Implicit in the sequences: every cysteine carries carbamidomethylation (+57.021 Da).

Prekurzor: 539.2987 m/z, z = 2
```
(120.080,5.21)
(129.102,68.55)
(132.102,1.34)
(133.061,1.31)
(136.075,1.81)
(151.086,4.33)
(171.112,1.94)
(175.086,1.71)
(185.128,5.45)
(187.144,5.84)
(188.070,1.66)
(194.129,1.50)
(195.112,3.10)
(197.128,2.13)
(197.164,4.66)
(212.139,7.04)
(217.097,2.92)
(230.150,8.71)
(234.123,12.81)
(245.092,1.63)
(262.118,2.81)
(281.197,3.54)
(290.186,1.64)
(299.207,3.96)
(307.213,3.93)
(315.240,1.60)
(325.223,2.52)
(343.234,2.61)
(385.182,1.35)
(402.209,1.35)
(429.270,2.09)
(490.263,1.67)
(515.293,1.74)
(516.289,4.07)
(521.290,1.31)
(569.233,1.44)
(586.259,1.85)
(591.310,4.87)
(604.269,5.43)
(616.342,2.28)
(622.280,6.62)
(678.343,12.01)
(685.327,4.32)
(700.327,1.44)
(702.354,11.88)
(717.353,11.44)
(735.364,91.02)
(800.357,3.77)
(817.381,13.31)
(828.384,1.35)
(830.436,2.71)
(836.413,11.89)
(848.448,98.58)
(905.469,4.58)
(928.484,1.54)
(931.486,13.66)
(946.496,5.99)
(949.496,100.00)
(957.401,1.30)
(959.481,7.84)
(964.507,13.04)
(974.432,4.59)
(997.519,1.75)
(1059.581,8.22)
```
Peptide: KTIGSTRSDL
Confidence: very high
Mods: none
Monoisotopic mass: 1076.5826 Da
Bond coverage: 7 of 9
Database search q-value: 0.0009
Source protein: DUF1248 domain-containing protein (CELE_ZK1248.5, Q23414)
Species: Caenorhabditis elegans
Peak labels: 132.10 [y1]; 490.26 [y4]; 591.31 [y5]; 678.34 [y6]; 735.36 [y7]; 848.45 [y8]; 949.50 [y9]; 230.15 [b2]; 343.23 [b3]; 946.50 [b9]; 717.35 [y7-H2O]; 830.44 [y8-H2O]; 931.49 [y9-H2O]; 212.14 [b2-H2O]; 325.22 [b3-H2O]; 928.48 [b9-H2O]; 315.24 [a3]; 171.11 [int IG]; 402.21 [int GSTR]

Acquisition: The biological source of the sample is Caenorhabditis elegans. Sample conditions: strain: syp-4::ha(ie29); gfp::cosa-1(meIs8); genotype: HA-tagged SYP-4, GFP-tagged COSA-1; material: meiotic nuclei from germline; time: young adult (48 hours after L1); medium: peptone-enriched nematode growth medium with E. coli OP50; treatment: bait: anti-HA antibody (SYP-4::HA); extract: anti-HA immunoprecipitation, in-gel digestion. Proteins were subjected to digestion with chymotrypsin.